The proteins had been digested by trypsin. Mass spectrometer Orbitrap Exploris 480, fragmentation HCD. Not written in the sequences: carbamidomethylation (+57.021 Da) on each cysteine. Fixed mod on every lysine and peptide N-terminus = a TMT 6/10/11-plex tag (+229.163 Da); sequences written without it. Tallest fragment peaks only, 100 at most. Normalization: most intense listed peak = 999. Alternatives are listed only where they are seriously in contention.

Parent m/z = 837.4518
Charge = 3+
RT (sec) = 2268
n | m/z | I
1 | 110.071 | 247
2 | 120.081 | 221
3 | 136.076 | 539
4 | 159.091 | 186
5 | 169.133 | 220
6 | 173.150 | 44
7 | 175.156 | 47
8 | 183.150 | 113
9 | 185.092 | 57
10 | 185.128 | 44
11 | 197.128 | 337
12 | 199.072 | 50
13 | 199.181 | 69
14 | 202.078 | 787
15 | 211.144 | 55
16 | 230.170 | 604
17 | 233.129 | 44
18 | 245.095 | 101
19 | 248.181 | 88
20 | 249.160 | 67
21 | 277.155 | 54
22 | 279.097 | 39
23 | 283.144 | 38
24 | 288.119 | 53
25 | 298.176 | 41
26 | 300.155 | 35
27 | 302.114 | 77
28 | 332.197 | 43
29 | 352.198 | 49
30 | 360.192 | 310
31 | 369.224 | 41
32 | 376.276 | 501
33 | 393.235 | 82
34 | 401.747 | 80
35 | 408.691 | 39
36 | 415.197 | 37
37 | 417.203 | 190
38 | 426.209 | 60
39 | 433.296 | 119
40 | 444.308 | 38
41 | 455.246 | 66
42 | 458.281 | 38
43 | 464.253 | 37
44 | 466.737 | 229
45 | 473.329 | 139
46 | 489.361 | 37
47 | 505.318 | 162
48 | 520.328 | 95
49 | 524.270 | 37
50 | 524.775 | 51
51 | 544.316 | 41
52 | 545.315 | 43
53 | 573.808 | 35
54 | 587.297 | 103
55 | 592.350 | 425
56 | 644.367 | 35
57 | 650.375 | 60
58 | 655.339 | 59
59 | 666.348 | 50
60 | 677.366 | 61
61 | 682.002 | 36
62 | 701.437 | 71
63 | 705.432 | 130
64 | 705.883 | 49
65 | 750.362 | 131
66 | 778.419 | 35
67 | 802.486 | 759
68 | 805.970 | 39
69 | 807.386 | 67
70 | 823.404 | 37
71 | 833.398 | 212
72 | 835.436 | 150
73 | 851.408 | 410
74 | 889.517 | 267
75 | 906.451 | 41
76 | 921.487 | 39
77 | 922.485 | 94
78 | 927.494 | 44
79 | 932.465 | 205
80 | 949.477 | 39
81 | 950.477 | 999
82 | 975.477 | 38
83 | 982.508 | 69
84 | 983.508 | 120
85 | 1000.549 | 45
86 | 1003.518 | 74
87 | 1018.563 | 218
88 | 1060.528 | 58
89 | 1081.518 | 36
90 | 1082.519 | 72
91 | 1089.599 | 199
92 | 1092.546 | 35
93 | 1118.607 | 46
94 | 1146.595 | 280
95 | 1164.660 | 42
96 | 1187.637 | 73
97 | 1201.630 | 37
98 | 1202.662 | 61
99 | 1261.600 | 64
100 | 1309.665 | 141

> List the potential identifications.
ENNYTVPVYIAQSPISEK (confidence 90%)

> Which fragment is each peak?
m/z 376.28: y1
m/z 505.32: y2
m/z 592.35: y3
m/z 705.43: y4
m/z 802.49: y5
m/z 401.75: y5^2
m/z 889.52: y6
m/z 587.30: b3
m/z 750.36: b4
m/z 851.41: b5
m/z 950.48: b6
m/z 1146.60: b8
m/z 1309.67: b9
m/z 393.24: y5-NH3^2
m/z 1000.55: y7-NH3
m/z 455.25: b2-H2O
m/z 833.40: b5-H2O
m/z 932.47: b6-H2O
m/z 922.49: a6
m/z 1118.61: a8
m/z 169.13: internal VP-CO
m/z 183.15: internal PI-CO
m/z 185.09: internal SP
m/z 185.13: internal IA
m/z 197.13: internal VP
m/z 211.14: internal PI
m/z 249.16: internal YI-CO
m/z 277.16: internal YI
m/z 298.18: internal TVP
m/z 360.19: internal PVY
m/z 544.32: internal PVYIA
m/z 136.08: immonium Y
m/z 230.17: intact tag

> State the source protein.
TlpA family protein disulfide reductase (EG352_11505, A0A1Z3W567, Chryseobacterium indologenes), residues 120 to 137; it is shared, with other genes numbering 1.

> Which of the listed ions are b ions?
b3, b4, b5, b6, b8 and b9.

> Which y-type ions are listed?
y1, y2, y3, y4, y5 and y6.